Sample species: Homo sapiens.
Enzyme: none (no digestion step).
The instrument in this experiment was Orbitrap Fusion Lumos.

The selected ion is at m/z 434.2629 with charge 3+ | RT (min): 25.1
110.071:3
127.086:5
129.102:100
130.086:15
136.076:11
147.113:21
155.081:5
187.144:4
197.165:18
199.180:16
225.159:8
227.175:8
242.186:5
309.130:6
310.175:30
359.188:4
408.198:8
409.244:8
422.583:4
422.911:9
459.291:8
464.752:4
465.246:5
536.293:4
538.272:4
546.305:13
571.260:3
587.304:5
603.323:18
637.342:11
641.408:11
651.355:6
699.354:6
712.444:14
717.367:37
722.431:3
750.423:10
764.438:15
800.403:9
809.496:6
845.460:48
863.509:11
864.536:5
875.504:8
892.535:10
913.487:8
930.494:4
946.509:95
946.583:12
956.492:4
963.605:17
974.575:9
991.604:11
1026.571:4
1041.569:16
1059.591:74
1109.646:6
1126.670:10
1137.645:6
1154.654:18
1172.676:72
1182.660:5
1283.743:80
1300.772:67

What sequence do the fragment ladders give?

The precursor m/z of 434.2629 at charge 3+ translates to a neutral mass of 1299.767 Da.

y ions in order from the C-terminus, measured from water plus a proton (19.018):
y1 147.113: +128.095 = K
y2 310.175: +163.062 = Y
y3 409.244: +99.069 = V
y4 546.305: +137.061 = H
y5 603.323: +57.018 = G
y6 717.367: +114.044 = N
y7 845.460: +128.093 = K
y8 946.509: +101.049 = T
y9 1059.591: +113.082 = L/I
y10 1172.676: +113.085 = L/I
From the final y ion to the full peptide (MH+): 128.10 = K

We read the b series from the N-terminus, starting from a proton (1.007):
b2 242.186: +241.179 = maybe K + L/I; order not shown
b 892.535: +650.349 = unidentified residues
b 991.604: +99.069 = V
The whole peptide (MH+ - H2O) lies 291.16 above the last b ion, matching maybe K + Y; order not shown

The peptide in the match is KLLTKNGHVYK, at 1299.766 Da by calculation. These steps cannot tell L from I.

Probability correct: 0.99
Peaks accounted for:
- H immonium, 110.071
- y1-H2O, 129.102
- y1-NH3, 130.086
- Y immonium, 136.076
- y1, 147.113
- int. LL-CO, 199.180
- b2-NH3, 225.159
- int. LL, 227.175
- b2, 242.186
- int. NGH, 309.130
- y2, 310.175
- y6++, 359.188
- int. NGHV, 408.198
- y3, 409.244
- y8-H2O++, 464.752
- y8-NH3++, 465.246
- y4, 546.305
- y5, 603.323
- y6, 717.367
- y7, 845.460
- a8, 864.536
- b8-NH3, 875.504
- b8, 892.535
- y8, 946.509
- a9, 963.605
- b9-NH3, 974.575
- b9, 991.604
- y9, 1059.591
- b10-NH3, 1137.645
- y10, 1172.676
- parent, 1300.772